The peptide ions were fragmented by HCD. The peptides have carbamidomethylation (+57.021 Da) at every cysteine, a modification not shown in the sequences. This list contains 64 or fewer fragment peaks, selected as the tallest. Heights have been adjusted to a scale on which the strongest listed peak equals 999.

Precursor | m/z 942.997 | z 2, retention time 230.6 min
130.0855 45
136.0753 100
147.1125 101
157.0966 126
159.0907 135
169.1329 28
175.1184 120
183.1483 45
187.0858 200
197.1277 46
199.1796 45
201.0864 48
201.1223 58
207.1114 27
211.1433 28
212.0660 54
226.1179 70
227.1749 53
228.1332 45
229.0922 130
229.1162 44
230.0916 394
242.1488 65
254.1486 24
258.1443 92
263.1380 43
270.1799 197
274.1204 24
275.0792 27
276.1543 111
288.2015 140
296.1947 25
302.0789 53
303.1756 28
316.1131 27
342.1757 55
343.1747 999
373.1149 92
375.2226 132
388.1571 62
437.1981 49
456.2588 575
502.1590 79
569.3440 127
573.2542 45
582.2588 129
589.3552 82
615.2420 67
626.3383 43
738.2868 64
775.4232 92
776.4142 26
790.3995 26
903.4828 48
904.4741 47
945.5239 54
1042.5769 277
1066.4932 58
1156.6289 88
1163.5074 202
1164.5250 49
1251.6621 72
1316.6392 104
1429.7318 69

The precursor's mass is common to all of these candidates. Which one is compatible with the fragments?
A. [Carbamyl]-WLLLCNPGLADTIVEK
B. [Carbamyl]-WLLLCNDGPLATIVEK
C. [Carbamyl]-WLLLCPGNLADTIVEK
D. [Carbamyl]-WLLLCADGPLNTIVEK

Best fit: A
The b and y ions that match come to 14 for A, 12 for B, 12 for C and 11 for D.

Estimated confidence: 0.99
Ion assignments:
- 130.0855: y1-NH3
- 147.1125: y1
- 159.0907: imm W
- 199.1796: internal LL-CO
- 201.1223: internal VE-CO
- 227.1749: internal LL
- 229.1162: internal VE
- 230.0916: b1
- 242.1488: internal GLA
- 258.1443: y2-H2O
- 274.1204: internal LC
- 275.0792: internal CN
- 276.1543: y2
- 343.1747: b2
- 375.2226: y3
- 456.2588: b3
- 569.3440: b4
- 589.3552: y5
- 775.4232: y7
- 945.5239: y9
- 1042.5769: y10
- 1156.6289: y11
- 1316.6392: y12
- 1429.7318: y13